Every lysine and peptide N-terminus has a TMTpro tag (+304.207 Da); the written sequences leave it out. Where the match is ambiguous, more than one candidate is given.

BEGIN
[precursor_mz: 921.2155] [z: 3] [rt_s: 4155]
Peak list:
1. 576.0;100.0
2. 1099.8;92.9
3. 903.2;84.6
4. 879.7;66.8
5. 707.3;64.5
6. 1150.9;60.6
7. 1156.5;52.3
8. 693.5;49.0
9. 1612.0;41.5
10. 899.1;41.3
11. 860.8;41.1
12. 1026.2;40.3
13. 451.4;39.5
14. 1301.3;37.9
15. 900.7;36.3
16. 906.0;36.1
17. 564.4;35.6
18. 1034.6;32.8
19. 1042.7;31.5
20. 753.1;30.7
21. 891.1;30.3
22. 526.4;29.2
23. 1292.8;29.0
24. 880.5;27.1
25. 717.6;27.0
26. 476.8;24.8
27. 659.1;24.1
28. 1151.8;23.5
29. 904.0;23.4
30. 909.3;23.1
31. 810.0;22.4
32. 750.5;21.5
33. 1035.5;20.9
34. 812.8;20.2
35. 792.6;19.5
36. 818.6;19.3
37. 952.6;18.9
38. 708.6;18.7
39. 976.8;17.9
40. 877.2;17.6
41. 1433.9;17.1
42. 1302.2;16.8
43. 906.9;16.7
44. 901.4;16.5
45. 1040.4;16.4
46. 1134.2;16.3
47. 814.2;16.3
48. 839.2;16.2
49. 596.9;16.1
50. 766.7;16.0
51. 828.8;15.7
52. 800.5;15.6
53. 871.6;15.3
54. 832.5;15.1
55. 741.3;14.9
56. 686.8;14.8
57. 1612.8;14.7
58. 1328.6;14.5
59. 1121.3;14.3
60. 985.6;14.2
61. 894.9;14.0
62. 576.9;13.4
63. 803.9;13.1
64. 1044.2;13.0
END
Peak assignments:
451.4: y1 +K
564.4: y2 +I
693.5: y3 +E
792.6: y4 +V
879.7: y5 +S
1042.7: y6 +Y
1612.0: y12
906.0: y14++ +VV
952.6: b3 +KSQ
476.8: b3++
526.4: b4++ +V
1150.9: b5 +V
576.0: b5++
1433.9: b8 +PSV
717.6: b8++
753.1: b9++ +A
810.0: b10++ +N
860.8: b11++ +T
985.6: b13++ +YS
1099.8: b15++ +VE
1156.5: b16++ +I
708.6: b8-H2O++
976.8: b13-H2O++
1026.2: b14-H2O++
880.5: y5 isotope
1151.8: b5 isotope
1612.8: y12 isotope
Match: KSQVVPSVANTYSVEIK - 99%
PTMs: only the fixed ones | Elemental formula: C106[13C]21H212N24[15N]6O36 | Monoisotopic mass: 2760.6207 Da | Mass error: +1.4 ppm | Explained intensity: 54% | Cleavages seen: 12 of 16 | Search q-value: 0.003 | Protein match: Terribly reduced optic lobes, isoform BD (trol, A0ACD4DAU3) | Protein positions: 2169-2185 | Species: Drosophila melanogaster | Neutral mass: 2760.625 Da | Residues the ladder does not order: K1-Q3, P6-V8

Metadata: Species sampled: Drosophila melanogaster. Recorded for this sample: material: larval brain; extract: streptavidin pull-down of biotinylated proteins. Digest: trypsin. Instrument: Orbitrap Fusion Lumos, CID. Fragment masses are of low resolution, good to about 0.5 m/z.